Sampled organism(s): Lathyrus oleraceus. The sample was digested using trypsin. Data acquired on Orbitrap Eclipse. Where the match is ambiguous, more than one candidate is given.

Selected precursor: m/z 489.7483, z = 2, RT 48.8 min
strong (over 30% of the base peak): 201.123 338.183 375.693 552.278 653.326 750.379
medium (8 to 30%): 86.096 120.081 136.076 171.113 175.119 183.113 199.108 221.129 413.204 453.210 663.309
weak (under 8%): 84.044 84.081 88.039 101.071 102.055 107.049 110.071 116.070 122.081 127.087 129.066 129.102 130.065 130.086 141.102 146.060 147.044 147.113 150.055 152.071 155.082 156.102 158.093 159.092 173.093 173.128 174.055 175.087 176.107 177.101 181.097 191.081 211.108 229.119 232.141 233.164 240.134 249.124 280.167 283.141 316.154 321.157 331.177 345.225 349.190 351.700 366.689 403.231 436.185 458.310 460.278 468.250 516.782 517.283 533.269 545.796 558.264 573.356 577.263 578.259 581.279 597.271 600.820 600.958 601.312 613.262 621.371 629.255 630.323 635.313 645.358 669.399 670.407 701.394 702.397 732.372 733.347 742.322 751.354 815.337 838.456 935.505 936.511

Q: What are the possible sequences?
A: DLPTVDYR
Confidence in the match: 0.99

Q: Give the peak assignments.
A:
201.123	a2
338.183	y2
750.379	y6
375.693	y6++
653.326	y5
552.278	y4
136.076	immonium Y
171.113	internal PT-CO
86.096	immonium L/I
413.204	internal PTVD
453.210	y3
199.108	internal PT
175.119	y1
732.372	y6-H2O
181.097	internal PT-H2O
229.119	b2
321.157	y2-NH3
635.313	y5-H2O
366.689	y6-H2O++
733.347	y6-NH3
158.093	y1-NH3
436.185	y3-NH3
88.039	a1
211.108	b2-H2O
Probable co-eluting peptide: TFQGPPHGIQVER [z=3] - b2 249.124, y3 403.231, y6 701.394, y7 838.456, y8 935.505